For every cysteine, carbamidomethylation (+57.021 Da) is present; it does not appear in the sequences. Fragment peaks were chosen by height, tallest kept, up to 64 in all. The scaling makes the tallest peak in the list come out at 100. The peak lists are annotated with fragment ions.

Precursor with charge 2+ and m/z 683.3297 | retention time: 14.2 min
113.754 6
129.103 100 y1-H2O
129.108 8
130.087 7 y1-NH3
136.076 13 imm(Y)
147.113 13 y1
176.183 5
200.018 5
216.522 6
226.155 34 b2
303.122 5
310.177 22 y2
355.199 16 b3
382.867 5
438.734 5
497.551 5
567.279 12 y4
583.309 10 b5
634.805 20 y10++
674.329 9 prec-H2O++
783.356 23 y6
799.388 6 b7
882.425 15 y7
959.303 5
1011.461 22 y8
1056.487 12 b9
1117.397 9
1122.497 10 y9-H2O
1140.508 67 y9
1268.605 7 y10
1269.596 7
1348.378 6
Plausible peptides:
1. PKEEVSEQEYK: confident
PTMs: none
Chemical formula: C59H92N14O23
Theoretical neutral mass: 1364.6460 Da
Precursor error: -0.8 ppm
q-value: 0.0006
Protein: Chaperone protein HtpG (htpG, P9WMJ7)
Location: 254-264
Species: Mycobacterium tuberculosis
Neutral mass: 1364.645 Da

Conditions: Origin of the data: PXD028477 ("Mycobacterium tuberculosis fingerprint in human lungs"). Organisms in this study: Homo sapiens and Mycobacterium tuberculosis H37Rv. The sample: material: exhaled breath condensate; extract: total protein, trypsin digest. The protease used was trypsin. The mass spectrometer used for acquisition was Q Exactive HF-X.